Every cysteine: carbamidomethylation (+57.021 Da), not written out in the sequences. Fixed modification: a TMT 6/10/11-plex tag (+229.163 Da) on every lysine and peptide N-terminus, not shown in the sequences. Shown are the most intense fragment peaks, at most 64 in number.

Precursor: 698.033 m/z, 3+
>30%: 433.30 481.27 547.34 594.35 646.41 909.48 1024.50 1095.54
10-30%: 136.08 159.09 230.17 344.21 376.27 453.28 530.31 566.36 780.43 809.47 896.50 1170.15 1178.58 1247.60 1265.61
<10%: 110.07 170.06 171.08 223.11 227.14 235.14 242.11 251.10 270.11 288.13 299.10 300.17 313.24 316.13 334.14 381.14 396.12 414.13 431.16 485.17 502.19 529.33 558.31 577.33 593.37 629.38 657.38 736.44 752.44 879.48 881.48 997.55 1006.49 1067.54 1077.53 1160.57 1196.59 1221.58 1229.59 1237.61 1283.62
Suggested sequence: NHIWEDATSYVNGK
How sure: very high, 99%
Modified residues: only the fixed ones | Formula: C88[13C]8H144N22[15N]2O28 | Monoisotopic mass: 2091.0791 Da | Cleavages seen: 13 of 13 | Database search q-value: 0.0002 | Measured neutral mass: 2091.077 Da
Identified fragments: 110.07 imm(H), 136.08 imm(Y), 159.09 imm(W), 223.11 internal SY-CO, 230.17 intact tag, 251.10 internal SY, 288.13 internal WE-CO, 300.17 internal IW, 316.13 internal WE, 344.21 b(1), 376.27 y(1), 431.16 internal WED, 433.30 y(2), 453.28 a(2), 481.27 b(2), 502.19 internal WEDA, 529.33 y(3)-H2O, 530.31 y(3)-NH3, 547.34 y(3), 566.36 a(3), 577.33 b(3)-NH3, 594.35 b(3), 629.38 y(4)-NH3, 646.41 y(4), 752.44 a(4), 780.43 b(4), 809.47 y(5), 879.48 y(6)-NH3, 881.48 a(5), 896.50 y(6), 909.48 b(5), 997.55 y(7), 1006.49 b(6)-H2O, 1024.50 b(6), 1067.54 a(7), 1077.53 b(7)-H2O, 1095.54 b(7), 1178.58 b(8)-H2O, 1196.59 b(8), 1265.61 b(9)-H2O, 1283.62 b(9)

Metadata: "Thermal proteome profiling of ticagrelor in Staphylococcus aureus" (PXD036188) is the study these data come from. Species: Staphylococcus aureus. Cells or lysate treated with ticagrelor doses, heated across a temperature range; soluble protein collected, processed by modified SP3, trypsin-digested, TMT-labelled, analysed by shotgun LC-MS/MS on a Q Exactive Orbitrap. Sample details: tmt mix: ticagrelor doses and temperatures (2D thermal proteome profiling). The proteins underwent trypsin digestion. Instrument for these spectra: Q Exactive.